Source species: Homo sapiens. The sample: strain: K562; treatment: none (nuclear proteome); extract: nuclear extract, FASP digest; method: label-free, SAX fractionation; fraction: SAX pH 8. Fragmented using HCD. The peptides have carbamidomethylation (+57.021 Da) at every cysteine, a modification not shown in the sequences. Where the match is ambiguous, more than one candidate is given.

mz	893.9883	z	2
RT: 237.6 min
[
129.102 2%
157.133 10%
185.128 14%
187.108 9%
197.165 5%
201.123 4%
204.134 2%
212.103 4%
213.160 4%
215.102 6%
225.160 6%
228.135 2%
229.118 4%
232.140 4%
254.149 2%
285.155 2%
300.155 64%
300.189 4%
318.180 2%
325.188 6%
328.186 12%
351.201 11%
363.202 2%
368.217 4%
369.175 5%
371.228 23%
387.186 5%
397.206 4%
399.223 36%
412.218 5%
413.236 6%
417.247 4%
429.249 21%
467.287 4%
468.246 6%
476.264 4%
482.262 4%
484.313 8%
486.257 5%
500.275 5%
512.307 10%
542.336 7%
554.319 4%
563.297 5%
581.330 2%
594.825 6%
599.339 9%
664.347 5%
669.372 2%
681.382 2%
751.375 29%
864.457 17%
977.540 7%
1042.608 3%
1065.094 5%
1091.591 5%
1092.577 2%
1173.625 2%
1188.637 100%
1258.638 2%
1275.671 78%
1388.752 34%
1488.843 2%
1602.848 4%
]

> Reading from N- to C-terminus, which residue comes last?
Arginine (R).

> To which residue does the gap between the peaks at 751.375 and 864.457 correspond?
The gap comes to 113.082. The residue that fits is leucine or isoleucine (L/I), residue mass 113.084.

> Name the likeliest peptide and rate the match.
ALDVLSPNLISTSMLGR [99%]

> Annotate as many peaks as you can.
a2 157.13; b2 185.13; internal DV-CO 187.11; internal LS 201.12; internal PN 212.10; internal VL 213.16; internal DV 215.10; internal NL 228.14; internal LD 229.12; y2 232.14; b3 300.16; internal VLS 300.19; internal PNL 325.19; internal LDV 328.19; a4 371.23; b4 399.22; internal LSPN 412.22; y4 476.26; a5 484.31; b5 512.31; y5 563.30; b6-H2O 581.33; y11++ 594.83; b6 599.34; y6 664.35; y7 751.38; y8 864.46; y9 977.54; y10 1091.59; y11 1188.64; y12-NH3 1258.64; y12 1275.67; y13 1388.75; y15 1602.85

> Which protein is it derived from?
Ribonuclease H2 subunit A (RNASEH2A, O75792), residues 92 to 108.

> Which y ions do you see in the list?
y2, y4, y5, y6, y7, y8, y9, y10, y11, y12, y13 and y15.

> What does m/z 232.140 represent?
Ion: y2. m/z: 232.140. Corresponds to the last 2 residues (GR), charge 1+.

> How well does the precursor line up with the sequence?
That is an error of -2.1 ppm, since the calculated m/z is 893.9902.